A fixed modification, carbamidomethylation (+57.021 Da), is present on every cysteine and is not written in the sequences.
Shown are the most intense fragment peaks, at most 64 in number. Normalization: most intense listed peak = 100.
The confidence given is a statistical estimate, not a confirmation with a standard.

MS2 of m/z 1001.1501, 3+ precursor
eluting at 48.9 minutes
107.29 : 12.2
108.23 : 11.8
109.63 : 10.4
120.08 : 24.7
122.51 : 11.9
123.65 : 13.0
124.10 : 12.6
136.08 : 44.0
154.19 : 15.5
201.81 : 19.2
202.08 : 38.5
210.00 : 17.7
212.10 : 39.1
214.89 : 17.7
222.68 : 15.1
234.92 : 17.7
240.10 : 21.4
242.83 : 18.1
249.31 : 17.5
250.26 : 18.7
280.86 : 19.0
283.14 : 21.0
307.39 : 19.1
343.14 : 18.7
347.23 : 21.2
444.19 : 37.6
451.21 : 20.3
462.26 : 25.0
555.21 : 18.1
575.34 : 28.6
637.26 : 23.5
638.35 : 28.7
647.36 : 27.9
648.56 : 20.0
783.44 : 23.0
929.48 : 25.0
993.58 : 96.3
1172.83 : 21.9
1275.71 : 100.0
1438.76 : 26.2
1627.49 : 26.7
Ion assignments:
- imm(F), 120.08
- imm(Y), 136.08
- b2, 202.08
- int(PN), 212.10
- int(PNA), 283.14
- y3, 347.23
- b4, 444.19
- y4, 462.26
- b5-17, 555.21
- y5, 575.34
- y12^2+, 638.35
- int(PLAHIN[Deamidated]), 647.36
- y7, 783.44
- y9, 993.58
- y12, 1275.71
- y13, 1438.76
Assignment: SNNQQVMEQFLEDYPNAPLAHIN[Deamidated]SIK [90%]
Elemental formula: C131H201N35O44S | Calculated mass: 3000.4287 Da | Matched intensity: 57% | Cleavages seen: 9 of 25 | Order not fixed by the main ion series: S1-N2, N3-Q4, Q5-D13, P15-A17, P18-L19, A20-H21, S24-K26

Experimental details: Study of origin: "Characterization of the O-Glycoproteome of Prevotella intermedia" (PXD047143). Sample from Prevotella intermedia ATCC 25611 = DSM 20706. Conditions of this sample: strain: ATCC 25611. Cleaved with trypsin. Data acquired on Orbitrap Fusion Lumos.